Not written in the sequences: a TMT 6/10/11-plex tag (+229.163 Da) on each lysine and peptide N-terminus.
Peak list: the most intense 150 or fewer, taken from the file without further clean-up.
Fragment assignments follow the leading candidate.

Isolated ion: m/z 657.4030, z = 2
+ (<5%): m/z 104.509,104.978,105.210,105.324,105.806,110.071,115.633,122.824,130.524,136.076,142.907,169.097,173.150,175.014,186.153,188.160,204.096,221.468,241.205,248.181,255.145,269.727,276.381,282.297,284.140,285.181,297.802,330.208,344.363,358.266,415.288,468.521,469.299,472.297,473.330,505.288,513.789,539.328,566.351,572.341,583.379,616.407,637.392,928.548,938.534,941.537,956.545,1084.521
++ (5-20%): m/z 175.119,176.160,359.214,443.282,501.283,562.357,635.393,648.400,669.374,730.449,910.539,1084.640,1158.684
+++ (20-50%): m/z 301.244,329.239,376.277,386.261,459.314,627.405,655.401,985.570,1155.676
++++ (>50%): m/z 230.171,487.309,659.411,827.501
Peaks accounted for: y1 +K (376.277); y2 +W (562.357); y3 +P (659.411); y4 +A (730.449); y5 +P (827.501); y6 +T (928.548); y7 +G (985.570); b1 +V (329.239); b2 +G (386.261); b3 +T (487.309); b5 +PA (655.401); b7 +PW (938.534); y6-18 (910.539); b3-18 (469.299); b4-18 (566.351); b5-18 (637.392); a1 (301.244); a2 (358.266); a3 (459.314); a5 (627.405); precursor-18(2+) (648.400); internal PA (169.097); internal PW (284.140); whole tag (230.171)
Top hit: VGTPAPWK
Match probability: 99%
Molecular formula: C57[13C]8H102N12[15N]2O14
Calculated monoisotopic mass: 1312.7909 Da
Precursor error: +0.4 ppm
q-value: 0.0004
Protein match: Treacle ribosome biosis factor 1 (TCOF1, A0A8C0M5L2)
Position in protein: 583-590
Organism: Canis lupus

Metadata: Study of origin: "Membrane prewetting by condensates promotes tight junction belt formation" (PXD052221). Species of origin: Canis lupus familiaris. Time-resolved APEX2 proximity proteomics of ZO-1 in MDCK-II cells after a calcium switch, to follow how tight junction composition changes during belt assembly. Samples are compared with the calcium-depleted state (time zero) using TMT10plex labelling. Experimental condition: strain: MDCK-II. Enzymatic digestion was performed using trypsin. MS instrument: Orbitrap Fusion Lumos.